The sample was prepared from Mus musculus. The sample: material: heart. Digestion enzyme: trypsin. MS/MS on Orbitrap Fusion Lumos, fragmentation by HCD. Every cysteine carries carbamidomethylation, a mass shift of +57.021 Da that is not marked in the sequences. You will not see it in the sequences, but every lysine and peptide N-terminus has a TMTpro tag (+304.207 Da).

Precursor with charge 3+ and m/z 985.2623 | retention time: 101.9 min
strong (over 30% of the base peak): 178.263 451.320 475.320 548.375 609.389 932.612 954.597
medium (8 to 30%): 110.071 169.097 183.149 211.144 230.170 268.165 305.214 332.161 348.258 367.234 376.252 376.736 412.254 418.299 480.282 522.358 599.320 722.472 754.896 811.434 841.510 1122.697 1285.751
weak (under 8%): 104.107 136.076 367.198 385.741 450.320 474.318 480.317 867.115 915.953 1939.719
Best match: AVPPTAIPAYPGIVLQEPIISAK (prob. 99%)
Molecular formula: C127[13C]14H231N27[15N]4O36; Calculated monoisotopic mass: 2952.7549 Da; Explained intensity: 65%; Protein's organism: Mus musculus; Order not shown by the fragments: P3-A6, P8-Y10, P11-E17, P18-I19
Annotated peaks: 475.320: b2, 954.597: b7, 932.612: y6, 451.320: y1, 609.389: y3, 376.252: b1, 841.510: b6, 169.097: int PA, 722.472: y4, 268.165: int PGI, 522.358: y2, 480.282: int PPTAI, 183.149: int IP-CO, 1285.751: b10, 211.144: int IP, 305.214: intact tag, 367.234: int PGIV, 599.320: int PAYPGI, 332.161: int PAY, 348.258: a1, 136.076: imm Y, 367.198: int PPTA, 480.317: int PGIVL